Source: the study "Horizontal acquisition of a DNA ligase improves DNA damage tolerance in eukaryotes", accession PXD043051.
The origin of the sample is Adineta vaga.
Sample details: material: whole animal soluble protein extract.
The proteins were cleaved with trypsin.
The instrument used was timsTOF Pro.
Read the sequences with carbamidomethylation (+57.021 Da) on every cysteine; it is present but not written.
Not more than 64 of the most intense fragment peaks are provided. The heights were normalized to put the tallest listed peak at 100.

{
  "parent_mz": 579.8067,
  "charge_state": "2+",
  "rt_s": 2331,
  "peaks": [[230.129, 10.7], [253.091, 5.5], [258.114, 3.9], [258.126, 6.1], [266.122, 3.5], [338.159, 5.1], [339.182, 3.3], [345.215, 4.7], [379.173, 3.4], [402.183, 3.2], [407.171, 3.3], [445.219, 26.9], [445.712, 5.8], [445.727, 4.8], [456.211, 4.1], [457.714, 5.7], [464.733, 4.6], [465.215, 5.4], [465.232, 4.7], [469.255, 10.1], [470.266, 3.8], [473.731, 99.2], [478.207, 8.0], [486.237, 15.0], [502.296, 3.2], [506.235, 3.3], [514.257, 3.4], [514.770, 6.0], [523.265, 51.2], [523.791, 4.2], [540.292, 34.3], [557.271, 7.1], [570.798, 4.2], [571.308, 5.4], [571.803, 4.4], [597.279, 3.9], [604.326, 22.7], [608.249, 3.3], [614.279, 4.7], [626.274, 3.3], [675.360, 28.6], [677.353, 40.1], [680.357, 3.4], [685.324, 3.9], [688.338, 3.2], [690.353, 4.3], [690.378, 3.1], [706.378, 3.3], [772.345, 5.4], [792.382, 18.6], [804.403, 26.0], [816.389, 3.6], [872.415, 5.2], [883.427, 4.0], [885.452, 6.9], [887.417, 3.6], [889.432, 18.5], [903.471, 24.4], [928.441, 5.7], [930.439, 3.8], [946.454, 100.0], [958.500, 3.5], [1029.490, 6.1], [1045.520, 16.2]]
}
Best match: IVGPDHAFFR
Posterior probability: 99%
Elemental formula: C55H79N15O13
Calculated mass: 1157.5982 Da
Error: +0.6 ppm
Share of listed intensity explained: 60%
Bond coverage: 7 of 9
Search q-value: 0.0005
Observed mass: 1157.599 Da
Order not fixed by the main ion series: F8-R10
Identified fragments: 253.091 int. DH, 339.182 y(5)(2+), 407.171 int. GPDH, 445.219 y(7)(2+), 465.215 y(8)-17(2+), 469.255 y(3), 473.731 y(8)(2+), 514.257 y(9)-18(2+), 523.265 y(9)(2+), 540.292 y(4), 570.798 p-18(2+), 677.353 y(5), 690.353 b(7), 792.382 y(6), 889.432 y(7), 928.441 y(8)-18, 946.454 y(8), 1045.520 y(9)